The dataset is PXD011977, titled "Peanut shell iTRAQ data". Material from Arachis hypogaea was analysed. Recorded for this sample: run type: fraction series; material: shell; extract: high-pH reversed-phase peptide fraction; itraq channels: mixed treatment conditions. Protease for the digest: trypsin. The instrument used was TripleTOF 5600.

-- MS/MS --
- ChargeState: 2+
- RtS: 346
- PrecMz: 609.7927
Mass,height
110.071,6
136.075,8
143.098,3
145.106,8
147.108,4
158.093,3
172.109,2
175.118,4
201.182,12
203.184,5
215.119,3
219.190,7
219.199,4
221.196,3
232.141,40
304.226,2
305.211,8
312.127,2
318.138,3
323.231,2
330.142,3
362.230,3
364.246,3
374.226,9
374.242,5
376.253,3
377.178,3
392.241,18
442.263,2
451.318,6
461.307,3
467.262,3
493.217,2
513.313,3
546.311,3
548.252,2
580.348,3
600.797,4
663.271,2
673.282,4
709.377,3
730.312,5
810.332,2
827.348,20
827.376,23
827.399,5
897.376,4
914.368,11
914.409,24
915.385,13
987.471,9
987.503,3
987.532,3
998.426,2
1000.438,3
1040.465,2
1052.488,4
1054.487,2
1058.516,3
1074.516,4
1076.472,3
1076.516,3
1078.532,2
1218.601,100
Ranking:
#1 (itraq8)-SPGYYDGR, probability 0.99
Molecular formula: C47[13C]7H79N14[15N]O17
Monoisotopic mass: 1217.5984 Da
Precursor error: -22.6 ppm
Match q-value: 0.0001
Observed mass: 1217.571 Da
Stretches of unproven order: Y5-D6
Fragment assignments:
1218.60  parent
232.14  y2
827.38  y7
392.24  b1
987.47  b6
136.08  imm Y
305.21  whole tag
730.31  y6
600.80  parent-H2O++
175.12  y1
673.28  y5
158.09  y1-NH3
709.38  b4
330.14  y3-NH3
364.25  a1
546.31  b3
461.31  a2
810.33  y7-NH3